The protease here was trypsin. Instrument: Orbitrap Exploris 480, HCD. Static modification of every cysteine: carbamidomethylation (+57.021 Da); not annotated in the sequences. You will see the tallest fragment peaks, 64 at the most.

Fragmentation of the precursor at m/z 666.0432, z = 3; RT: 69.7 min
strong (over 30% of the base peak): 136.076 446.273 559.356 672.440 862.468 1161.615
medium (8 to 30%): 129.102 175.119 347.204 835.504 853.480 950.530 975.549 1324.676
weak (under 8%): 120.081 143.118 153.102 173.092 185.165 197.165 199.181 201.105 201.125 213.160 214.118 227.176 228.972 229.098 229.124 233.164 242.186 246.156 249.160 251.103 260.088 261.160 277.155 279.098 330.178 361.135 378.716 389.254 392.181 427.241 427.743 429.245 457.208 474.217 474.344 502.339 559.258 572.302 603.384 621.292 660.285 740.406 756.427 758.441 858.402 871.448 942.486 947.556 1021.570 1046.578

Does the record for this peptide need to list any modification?
No, nothing to report.

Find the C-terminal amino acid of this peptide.
It is arginine (R).

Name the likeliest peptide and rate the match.
KIFITSGDLADYIIVTAR
Conf.: 99%

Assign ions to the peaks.
120.081 [immonium F] | 136.076 [immonium Y] | 173.092 [internal TA] | 175.119 [y1] | 185.165 [internal IV-CO] | 199.181 [internal II-CO] | 201.125 [internal VT] | 213.160 [internal IV] | 227.176 [internal II] | 233.164 [internal IF-CO] | 242.186 [b2] | 246.156 [y2] | 249.160 [internal YI-CO] | 251.103 [internal DY-CO] | 260.088 [internal SGD] | 261.160 [internal IF] | 277.155 [internal YI] | 279.098 [internal DY] | 330.178 [y3-NH3] | 347.204 [y3] | 361.135 [internal TSGD] | 389.254 [b3] | 392.181 [internal DYI] | 429.245 [y4-NH3] | 446.273 [y4] | 474.344 [a4] | 502.339 [b4] | 559.356 [y5] | 572.302 [b11-H2O^2] | 603.384 [b5] | 672.440 [y6] | 835.504 [y7] | 862.468 [b8] | 947.556 [a9] | 950.530 [y8] | 975.549 [b9] | 1021.570 [y9] | 1161.615 [b11] | 1324.676 [b12]

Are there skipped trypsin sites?
Yes; the enzyme missed 1, after K1.

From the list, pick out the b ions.
b2, b3, b4, b5, b8, b9, b11 and b12.

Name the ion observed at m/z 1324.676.
Identity of m/z 1324.676: b12 - the first 12 residues (KIFITSGDLADY), charge 1+.

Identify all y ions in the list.
y1, y2, y3, y4, y5, y6, y7, y8 and y9.